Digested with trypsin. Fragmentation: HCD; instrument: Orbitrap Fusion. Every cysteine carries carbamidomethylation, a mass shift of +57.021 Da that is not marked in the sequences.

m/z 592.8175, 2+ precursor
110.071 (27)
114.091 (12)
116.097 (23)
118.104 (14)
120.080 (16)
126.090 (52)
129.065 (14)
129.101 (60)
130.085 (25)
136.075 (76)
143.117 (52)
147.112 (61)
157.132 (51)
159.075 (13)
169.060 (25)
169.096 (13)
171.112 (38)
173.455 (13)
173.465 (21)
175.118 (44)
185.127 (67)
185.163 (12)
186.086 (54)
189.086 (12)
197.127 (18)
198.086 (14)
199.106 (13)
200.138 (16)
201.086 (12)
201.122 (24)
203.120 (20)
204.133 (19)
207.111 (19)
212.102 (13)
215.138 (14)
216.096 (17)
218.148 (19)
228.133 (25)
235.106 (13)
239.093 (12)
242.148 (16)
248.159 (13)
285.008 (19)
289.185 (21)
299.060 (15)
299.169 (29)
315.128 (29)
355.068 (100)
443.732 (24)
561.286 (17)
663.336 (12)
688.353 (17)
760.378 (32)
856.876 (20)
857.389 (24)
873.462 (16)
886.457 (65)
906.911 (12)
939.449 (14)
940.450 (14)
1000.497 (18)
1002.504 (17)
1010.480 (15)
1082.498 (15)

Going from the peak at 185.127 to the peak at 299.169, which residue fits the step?
gap=114.042; residue=asparagine (N); residue mass=114.043

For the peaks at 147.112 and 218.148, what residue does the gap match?
The separation is 71.036, consistent with alanine (A) at residue mass 71.037.

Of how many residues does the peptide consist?
Residue count: 12.

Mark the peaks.
ion	m/z
y1+ +K	147.112
y2+ +A	218.148
y3+ +A	289.185
y7+	688.353
y9+ +PT	886.457
y9++	443.732
y10+ +N	1000.497
b2+ +LA	185.127
b3+ +N	299.169
y1-H2O+	129.101
y1-NH3+	130.085
y2-H2O+	200.138
y2-NH3+	201.122
a2+	157.132
AVA internal	242.148

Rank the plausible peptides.
1) LANPTNDAVAAK (prob. 99%)

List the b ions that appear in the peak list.
b2 and b3.

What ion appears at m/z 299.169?
The peak at m/z 299.169 is b3+: the first 3 residues (LAN), charge 1+.

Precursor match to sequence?
The m/z calculates to 592.8171, so the error is +0.6 ppm.

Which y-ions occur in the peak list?
y1, y2, y3, y7, y9 and y10.